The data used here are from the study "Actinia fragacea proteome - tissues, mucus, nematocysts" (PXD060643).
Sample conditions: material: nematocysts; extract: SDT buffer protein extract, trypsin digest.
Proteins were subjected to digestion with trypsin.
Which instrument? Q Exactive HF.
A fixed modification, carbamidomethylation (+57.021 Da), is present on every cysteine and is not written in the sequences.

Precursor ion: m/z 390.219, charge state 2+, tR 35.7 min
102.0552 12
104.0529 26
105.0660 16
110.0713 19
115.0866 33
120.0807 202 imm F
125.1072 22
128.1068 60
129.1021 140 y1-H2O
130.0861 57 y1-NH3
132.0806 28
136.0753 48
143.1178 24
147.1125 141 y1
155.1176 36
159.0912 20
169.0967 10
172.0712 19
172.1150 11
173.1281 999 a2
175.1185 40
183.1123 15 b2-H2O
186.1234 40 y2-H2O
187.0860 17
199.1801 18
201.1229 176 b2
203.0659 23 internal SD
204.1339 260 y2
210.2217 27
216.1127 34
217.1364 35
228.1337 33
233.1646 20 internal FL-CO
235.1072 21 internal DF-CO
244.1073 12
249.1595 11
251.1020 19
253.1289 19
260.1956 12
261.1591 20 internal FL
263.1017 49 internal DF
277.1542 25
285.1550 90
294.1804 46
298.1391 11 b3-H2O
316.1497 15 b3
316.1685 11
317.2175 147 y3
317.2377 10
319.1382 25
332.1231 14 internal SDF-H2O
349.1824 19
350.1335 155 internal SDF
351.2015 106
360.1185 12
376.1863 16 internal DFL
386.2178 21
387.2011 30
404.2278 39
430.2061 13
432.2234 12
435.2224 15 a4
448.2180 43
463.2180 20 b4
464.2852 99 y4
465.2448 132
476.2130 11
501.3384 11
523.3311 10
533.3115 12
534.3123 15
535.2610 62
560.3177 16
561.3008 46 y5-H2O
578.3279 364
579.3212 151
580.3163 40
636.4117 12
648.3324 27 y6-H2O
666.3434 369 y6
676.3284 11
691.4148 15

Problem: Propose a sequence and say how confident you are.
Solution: LSDFLGK (99%)

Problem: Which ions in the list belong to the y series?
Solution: y1, y2, y3, y4 and y6.